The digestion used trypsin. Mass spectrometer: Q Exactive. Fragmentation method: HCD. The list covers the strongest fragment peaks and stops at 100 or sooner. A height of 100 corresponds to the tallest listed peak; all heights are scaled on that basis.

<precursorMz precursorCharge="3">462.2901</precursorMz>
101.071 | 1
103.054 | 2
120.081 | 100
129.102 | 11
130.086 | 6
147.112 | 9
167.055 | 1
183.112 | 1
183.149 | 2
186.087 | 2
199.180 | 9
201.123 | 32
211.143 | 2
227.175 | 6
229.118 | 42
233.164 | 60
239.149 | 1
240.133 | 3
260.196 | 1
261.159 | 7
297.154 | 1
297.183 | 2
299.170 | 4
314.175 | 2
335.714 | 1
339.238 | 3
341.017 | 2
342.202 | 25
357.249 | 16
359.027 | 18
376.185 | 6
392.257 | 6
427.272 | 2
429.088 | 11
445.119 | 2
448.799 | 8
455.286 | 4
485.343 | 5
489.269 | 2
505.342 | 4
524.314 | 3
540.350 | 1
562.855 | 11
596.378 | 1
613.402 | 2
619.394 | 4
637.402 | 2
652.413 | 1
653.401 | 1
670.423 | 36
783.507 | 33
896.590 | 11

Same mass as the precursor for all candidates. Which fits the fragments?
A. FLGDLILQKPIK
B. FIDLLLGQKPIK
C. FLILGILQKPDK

FIDLLLGQKPIK, choice B. Matched b and y ions: 8 for A, 17 for B and 4 for C.

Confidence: secure
Peak annotations: 147.11 y1, 260.20 y2, 357.25 y3, 485.34 y4, 613.40 y5, 670.42 y6, 335.71 y6²⁺, 783.51 y7, 392.26 y7²⁺, 896.59 y8, 448.80 y8²⁺, 505.34 y9²⁺, 562.86 y10²⁺, 619.39 y11²⁺, 261.16 b2, 376.19 b3, 489.27 b4, 129.10 y1-H2O, 130.09 y1-NH3, 339.24 y3-H2O, 596.38 y5-NH3, 653.40 y6-NH3, 233.16 a2, 183.15 int. PI-CO, 186.09 int. GQ, 199.18 int. LL-CO, 201.12 int. ID-CO, 211.14 int. PI, 227.18 int. LL, 229.12 int. ID, 299.17 int. LGQ, 342.20 int. IDL, 455.29 int. IDLL, 101.07 Imm-Q, 120.08 Imm-F